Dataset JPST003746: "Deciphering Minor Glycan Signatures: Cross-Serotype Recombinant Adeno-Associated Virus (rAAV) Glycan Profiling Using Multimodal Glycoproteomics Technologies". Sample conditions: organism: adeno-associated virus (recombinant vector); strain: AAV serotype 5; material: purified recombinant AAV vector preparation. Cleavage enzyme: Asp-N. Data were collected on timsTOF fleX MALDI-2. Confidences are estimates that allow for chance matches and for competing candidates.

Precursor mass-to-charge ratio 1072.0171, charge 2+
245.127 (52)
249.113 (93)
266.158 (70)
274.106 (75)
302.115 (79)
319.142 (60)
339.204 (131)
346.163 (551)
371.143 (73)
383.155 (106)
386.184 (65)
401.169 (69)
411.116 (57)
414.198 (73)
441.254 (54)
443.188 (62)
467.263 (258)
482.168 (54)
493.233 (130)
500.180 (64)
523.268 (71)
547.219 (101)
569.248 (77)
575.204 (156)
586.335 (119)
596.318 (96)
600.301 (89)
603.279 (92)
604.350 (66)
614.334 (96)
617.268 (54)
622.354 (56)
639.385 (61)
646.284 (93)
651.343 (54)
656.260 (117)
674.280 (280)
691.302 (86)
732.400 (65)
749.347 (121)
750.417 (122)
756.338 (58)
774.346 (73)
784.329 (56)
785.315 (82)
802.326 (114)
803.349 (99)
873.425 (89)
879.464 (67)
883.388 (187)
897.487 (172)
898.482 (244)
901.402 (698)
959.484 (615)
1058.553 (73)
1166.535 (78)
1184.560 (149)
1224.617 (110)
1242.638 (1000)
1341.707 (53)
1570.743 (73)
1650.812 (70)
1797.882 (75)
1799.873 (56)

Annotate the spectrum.
y3 346.163
y4 493.233
y6 749.347
y8 959.484
y9 1058.553
y11 1242.638
y12 1341.707
b2 302.115
b5 575.204
b6 674.280
b8 901.402
b11 1184.560
b15 1650.812
b16 1797.882
y5-H2O 603.279
y11-H2O 1224.617
b4-H2O 500.180
b7-H2O 784.329
b7-NH3 785.315
b8-H2O 883.388
a5 547.219
a6 646.284
int(FP) 245.127
int(PIQ) 339.204
int(EGVQ) 414.198
int(PIQQ) 467.263
int(PIQQF) 614.334
int(PSVPIQ) 622.354

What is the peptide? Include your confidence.
DWSEGVQVPSVPIQQFPTE
Est. probability: 0.99

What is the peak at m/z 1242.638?
The ion observed at m/z 1242.638 is y11. It represents the last 11 residues (PSVPIQQFPTE), charge 1+.

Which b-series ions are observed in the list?
b2, b5, b6, b8, b11, b15 and b16.

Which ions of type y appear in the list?
y3, y4, y6, y8, y9, y11 and y12.

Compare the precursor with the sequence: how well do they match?
Expected m/z 1072.0208; deviation -3.4 ppm.